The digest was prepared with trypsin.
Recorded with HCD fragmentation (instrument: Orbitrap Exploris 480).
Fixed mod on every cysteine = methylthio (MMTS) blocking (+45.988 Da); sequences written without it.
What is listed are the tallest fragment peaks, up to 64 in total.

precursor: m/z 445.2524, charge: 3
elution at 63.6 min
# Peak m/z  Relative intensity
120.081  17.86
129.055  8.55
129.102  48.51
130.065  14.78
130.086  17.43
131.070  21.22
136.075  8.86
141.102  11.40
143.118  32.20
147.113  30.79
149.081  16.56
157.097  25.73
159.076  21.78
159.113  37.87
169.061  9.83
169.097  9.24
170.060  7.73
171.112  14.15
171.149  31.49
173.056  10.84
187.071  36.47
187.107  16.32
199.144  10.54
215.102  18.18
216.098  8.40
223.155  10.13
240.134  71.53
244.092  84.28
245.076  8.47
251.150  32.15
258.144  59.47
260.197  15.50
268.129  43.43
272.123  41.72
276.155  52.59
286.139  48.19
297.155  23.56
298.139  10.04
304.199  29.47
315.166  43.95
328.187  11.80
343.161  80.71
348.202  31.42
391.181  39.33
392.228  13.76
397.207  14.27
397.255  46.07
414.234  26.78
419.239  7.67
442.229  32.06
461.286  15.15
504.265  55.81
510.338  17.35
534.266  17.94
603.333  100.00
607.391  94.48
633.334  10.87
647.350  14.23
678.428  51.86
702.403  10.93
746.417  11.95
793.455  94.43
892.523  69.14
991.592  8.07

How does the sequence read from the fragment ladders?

Neutral mass 1332.735 Da (precursor m/z 445.2524, 3+).

The y-ion series, read from the C-terminus, with a start of 19.018 (water plus a proton):
y1 147.113: +128.095 = K
y2 260.197: +113.084 = L/I
y3 397.255: +137.058 = H
y4 510.338: +113.083 = L/I
y5 607.391: +97.053 = P
y6 678.428: +71.037 = A
y7 793.455: +115.027 = D
y8 892.523: +99.068 = V
y9 991.592: +99.069 = V
Mass difference, last y ion to MH+: 342.15 = a gap, left open

Take a proton (1.007) as the start and read the b series from the N-terminus:
b ion 157.097: +156.090 = perhaps R, or G + V (order unknown)
b ion 272.123: +115.026 = D
b ion 343.161: +71.038 = A
b ion 442.229: +99.068 = V

Together the steps give (156.090 Da)DAVVDAPLHLK, with each open stretch written as its mass. Mass does not tell L from I, so L stands for either.

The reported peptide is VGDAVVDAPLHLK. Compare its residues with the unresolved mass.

The gap of 156.090 is VG, calculated 156.090.
The whole peptide comes to 1332.740 Da, against 1332.735 measured.

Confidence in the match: 0.99
Peaks accounted for: y(1) (147.113), y(2) (260.197), y(3) (397.255), y(4) (510.338), y(5) (607.391), y(5)^2+ (304.199), y(6) (678.428), y(7) (793.455), y(8) (892.523), y(9) (991.592), b(2) (157.097), b(3) (272.123), b(4) (343.161), b(5) (442.229), y(1)-17 (130.086), a(2) (129.102), a(4) (315.166), a(5) (414.234), int(GDA) (244.092), int(DAV) (286.139), int(PLH) (348.202), int(DAPL) (397.207), int(APLH) (419.239), int(PLHL) (461.286)